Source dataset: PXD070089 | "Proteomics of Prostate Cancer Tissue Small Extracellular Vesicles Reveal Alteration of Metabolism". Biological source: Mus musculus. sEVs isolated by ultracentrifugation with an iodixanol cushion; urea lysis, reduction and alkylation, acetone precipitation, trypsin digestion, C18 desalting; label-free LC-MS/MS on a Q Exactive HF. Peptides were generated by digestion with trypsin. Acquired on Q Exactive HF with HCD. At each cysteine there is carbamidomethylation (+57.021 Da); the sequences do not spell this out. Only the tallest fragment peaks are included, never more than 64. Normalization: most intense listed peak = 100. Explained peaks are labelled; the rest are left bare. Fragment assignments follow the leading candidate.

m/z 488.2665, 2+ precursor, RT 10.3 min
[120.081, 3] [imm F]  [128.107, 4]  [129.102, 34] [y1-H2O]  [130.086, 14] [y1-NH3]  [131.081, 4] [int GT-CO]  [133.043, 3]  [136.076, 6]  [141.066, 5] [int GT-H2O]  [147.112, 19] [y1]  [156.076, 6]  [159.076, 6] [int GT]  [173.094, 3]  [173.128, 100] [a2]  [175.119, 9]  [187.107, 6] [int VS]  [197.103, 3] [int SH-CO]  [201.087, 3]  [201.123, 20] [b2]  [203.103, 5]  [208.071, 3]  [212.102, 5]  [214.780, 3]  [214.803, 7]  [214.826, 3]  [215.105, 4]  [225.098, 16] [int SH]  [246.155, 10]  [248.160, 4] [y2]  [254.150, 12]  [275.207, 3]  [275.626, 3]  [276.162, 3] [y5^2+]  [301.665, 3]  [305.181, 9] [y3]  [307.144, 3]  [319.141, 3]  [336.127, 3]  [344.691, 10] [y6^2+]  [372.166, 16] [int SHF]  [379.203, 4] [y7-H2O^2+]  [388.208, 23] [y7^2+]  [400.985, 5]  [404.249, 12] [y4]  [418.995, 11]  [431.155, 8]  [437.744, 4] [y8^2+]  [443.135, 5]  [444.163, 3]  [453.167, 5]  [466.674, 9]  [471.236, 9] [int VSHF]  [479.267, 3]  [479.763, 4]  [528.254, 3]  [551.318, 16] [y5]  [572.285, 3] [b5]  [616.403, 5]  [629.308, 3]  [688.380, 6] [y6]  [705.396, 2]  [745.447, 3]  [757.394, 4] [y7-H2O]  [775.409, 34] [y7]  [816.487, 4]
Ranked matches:
#1 TVSHFVGTK (prob. 99%)
Calculated mass: 974.5185 Da
Mass error: -0.1 ppm
Matched intensity: 69%
Backbone bonds with an ion: 8 of 8
Source protein: Prostate and testis expressed protein 4 (Pate4, Q09098)
Position in protein: 54-62
Organism: Mus musculus
Order not fixed by the main ion series: none